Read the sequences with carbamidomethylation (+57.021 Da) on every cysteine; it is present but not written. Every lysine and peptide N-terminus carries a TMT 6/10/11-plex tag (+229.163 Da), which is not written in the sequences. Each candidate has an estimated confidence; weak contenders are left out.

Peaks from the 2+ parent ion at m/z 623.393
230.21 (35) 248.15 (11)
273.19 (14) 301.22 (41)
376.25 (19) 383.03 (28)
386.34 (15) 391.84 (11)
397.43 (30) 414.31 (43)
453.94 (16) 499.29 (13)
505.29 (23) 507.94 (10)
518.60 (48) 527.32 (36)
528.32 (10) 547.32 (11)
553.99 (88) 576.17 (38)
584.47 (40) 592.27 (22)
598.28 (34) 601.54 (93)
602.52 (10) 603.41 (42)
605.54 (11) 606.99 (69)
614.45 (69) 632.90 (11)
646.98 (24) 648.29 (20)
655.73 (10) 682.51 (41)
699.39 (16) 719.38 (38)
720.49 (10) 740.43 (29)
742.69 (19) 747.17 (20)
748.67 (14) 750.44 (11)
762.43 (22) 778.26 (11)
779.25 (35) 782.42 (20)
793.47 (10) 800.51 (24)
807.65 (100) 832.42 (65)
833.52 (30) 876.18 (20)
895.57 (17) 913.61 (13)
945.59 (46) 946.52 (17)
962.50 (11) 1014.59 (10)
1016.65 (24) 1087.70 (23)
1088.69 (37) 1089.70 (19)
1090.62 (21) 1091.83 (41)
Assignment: AILATTLTGR
Assignment confidence: very high
Formula: C52[13C]4H101N14[15N]O16
Calculated monoisotopic mass: 1244.7655 Da
Cleavages seen: 8 of 9
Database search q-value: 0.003
Protein's organism: Homo sapiens
Marked peaks: 273.19 (a1), 301.22 (b1), 386.34 (a2), 414.31 (b2), 499.29 (a3), 527.32 (b3), 528.32 (b3 M+1), 547.32 (y5), 598.28 (b4), 614.45 (precursor-H2O(2+)), 648.29 (y6), 699.39 (b5), 719.38 (y7), 720.49 (y7 M+1), 782.42 (b6-H2O), 800.51 (b6), 832.42 (y8), 833.52 (y8 M+1), 895.57 (b7-H2O), 913.61 (b7), 945.59 (y9), 946.52 (y9 M+1), 1014.59 (b8)

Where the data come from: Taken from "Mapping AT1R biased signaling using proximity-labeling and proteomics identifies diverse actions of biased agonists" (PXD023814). The material is from Homo sapiens. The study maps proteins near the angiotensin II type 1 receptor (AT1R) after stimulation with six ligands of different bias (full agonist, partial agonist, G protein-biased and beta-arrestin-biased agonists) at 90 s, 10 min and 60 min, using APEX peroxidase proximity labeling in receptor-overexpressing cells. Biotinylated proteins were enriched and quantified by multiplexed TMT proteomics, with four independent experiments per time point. The sample: material: cells (streptavidin-enriched proximity-labeled proteins); genotype: doxycycline-inducible AT1R-APEX overexpression; extract: biotin-streptavidin enrichment; method: TMT multiplexed labeling, Orbitrap. Proteolysis was carried out with trypsin. Frag. method: CID. The fragment scans are low resolution (about ±0.5 m/z).